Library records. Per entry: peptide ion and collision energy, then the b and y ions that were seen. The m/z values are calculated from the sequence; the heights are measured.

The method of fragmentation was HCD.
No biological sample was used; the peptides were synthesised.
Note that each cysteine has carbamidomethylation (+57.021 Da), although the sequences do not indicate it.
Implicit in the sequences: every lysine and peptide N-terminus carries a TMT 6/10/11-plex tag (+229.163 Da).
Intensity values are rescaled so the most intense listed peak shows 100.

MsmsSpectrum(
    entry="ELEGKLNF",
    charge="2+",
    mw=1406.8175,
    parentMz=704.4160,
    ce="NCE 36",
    mz=np.array([359.213, 472.297, 508.313, 564.855, 601.339, 621.877, 658.361, 750.471, 807.493, 936.535, 1049.619]),
    ab=np.array([100, 46, 46, 37, 69, 59, 17, 12, 62, 43, 58]),
    label=["b(1)", "b(2)", "b(5)++", "b(6)++", "b(3)", "b(7)++", "b(4)", "y(4)", "y(5)", "y(6)", "y(7)"]
)

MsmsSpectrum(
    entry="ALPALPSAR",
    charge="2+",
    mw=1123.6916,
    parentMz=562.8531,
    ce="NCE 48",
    mz=np.array([175.119, 246.156, 301.207, 333.188, 414.291, 430.241, 511.344, 543.325, 582.381, 614.362, 695.465, 711.415, 824.499]),
    ab=np.array([52, 7, 100, 2, 67, 26, 11, 4, 42, 4, 7, 20, 4]),
    label=["y(1)", "y(2)", "b(1)", "y(3)", "b(2)", "y(4)", "b(3)", "y(5)", "b(4)", "y(6)", "b(5)", "y(7)", "y(8)"]
)

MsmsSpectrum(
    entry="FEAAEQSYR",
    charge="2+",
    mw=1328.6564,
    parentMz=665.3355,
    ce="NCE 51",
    mz=np.array([175.119, 338.182, 377.239, 425.214, 506.281, 553.273, 577.318, 648.355, 753.353, 777.398, 824.390, 905.457]),
    ab=np.array([63, 9, 37, 6, 100, 8, 77, 38, 2, 12, 4, 1]),
    label=["y(1)", "y(2)", "b(1)", "y(3)", "b(2)", "y(4)", "b(3)", "b(4)", "y(6)", "b(5)", "y(7)", "b(6)"]
)

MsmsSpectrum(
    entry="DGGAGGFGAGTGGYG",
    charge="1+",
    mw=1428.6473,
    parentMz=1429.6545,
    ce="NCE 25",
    mz=np.array([345.197, 402.219, 459.240, 511.215, 530.277, 587.299, 639.273, 644.320, 791.389, 843.363, 848.410, 900.385, 919.447, 976.469, 1077.516, 1085.465, 1134.538, 1191.559, 1354.623]),
    ab=np.array([75, 11, 13, 5, 41, 25, 8, 31, 86, 7, 46, 12, 100, 43, 62, 43, 31, 47, 71]),
    label=["b(1)", "b(2)", "b(3)", "y(6)", "b(4)", "b(5)", "y(8)", "b(6)", "b(7)", "y(10)", "b(8)", "y(11)", "b(9)", "b(10)", "b(11)", "y(14)", "b(12)", "b(13)", "b(14)"]
)

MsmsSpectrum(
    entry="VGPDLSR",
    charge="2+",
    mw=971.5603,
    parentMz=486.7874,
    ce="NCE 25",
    mz=np.array([175.119, 262.151, 329.239, 375.235, 386.260, 587.315, 598.340, 644.336, 711.424, 798.456]),
    ab=np.array([21, 1, 16, 87, 5, 3, 100, 20, 16, 19]),
    label=["y(1)", "y(2)", "b(1)", "y(3)", "b(2)", "y(5)", "b(4)", "y(6)", "b(5)", "b(6)"]
)